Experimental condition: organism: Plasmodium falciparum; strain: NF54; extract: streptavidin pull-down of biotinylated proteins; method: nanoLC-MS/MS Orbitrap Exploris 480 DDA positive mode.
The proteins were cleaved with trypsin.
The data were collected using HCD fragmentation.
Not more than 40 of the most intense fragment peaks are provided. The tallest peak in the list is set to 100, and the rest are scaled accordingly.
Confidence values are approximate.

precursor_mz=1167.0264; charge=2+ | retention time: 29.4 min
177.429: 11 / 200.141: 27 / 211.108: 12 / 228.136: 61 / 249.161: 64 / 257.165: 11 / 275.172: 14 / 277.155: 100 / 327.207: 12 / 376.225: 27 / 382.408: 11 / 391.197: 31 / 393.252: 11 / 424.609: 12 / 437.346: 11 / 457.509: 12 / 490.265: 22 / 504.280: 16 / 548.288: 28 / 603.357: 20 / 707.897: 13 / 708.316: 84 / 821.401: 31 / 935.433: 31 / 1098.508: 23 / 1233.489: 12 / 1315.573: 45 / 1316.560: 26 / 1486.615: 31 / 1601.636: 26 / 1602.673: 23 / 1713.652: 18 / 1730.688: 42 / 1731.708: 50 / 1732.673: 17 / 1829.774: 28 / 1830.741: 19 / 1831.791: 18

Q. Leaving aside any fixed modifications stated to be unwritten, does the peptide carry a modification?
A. Yes. To be listed: carbamidomethylation on C11, carbamidomethylation on C15 and carbamidomethylation on C16.

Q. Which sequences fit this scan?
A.
1) IYVQVEDGNGC(cam)YNIC(cam)C(cam)LQK | 0.99

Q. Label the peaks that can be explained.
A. 200.141: int(VQ-CO), 228.136: int(VQ), 249.161: a2, 275.172: y2, 277.155: b2, 376.225: b3, 391.197: int(YVQ), 490.265: int(YVQV), 504.280: b4, 548.288: y4, 603.357: b5, 708.316: y5, 821.401: y6, 935.433: y7, 1098.508: y8, 1315.573: y10, 1486.615: y12, 1601.636: y13, 1713.652: y14-NH3, 1730.688: y14, 1829.774: y15

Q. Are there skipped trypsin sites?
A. There are none.

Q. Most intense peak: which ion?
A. Peak m/z 277.155 -> b2: the first 2 residues (IY), charge 1+.

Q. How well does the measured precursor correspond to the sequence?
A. Computed m/z 1167.0216, giving +4.1 ppm error.